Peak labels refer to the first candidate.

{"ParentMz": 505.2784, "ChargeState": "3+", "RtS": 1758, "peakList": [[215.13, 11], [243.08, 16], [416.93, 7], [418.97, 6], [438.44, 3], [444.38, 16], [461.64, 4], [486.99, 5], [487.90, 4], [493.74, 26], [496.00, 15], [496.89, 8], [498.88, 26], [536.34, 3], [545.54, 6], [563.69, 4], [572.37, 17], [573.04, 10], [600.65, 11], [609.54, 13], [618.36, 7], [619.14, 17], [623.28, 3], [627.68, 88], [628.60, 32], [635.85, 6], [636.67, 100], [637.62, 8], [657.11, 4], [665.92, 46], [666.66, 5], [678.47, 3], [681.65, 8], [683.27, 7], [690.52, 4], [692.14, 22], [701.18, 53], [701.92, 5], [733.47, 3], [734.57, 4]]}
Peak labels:
636.67 y10^2
701.18 y11^2
572.37 y9^2
243.08 b2
215.13 a2
681.65 b11^2
678.47 y5
Call: IEQSQHLFQIHK(+6)
Certainty: tentative
Neutral mass: 1512.813 Da

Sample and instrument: Species of origin: Mus musculus. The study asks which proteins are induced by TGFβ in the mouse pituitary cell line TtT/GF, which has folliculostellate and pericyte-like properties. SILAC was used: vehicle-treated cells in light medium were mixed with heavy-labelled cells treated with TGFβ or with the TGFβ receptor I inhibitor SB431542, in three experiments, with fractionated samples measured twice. Recorded for this sample: strain: TtT/GF; material: cultured cells; silac mix: vehicle (light) and SB431542 TGFβ receptor I inhibitor (heavy); fraction: fraction 21. Digested with trypsin. Tandem mass spectra were obtained on LTQ Orbitrap. Fragments were measured at unit resolution, so match them within 0.5 m/z.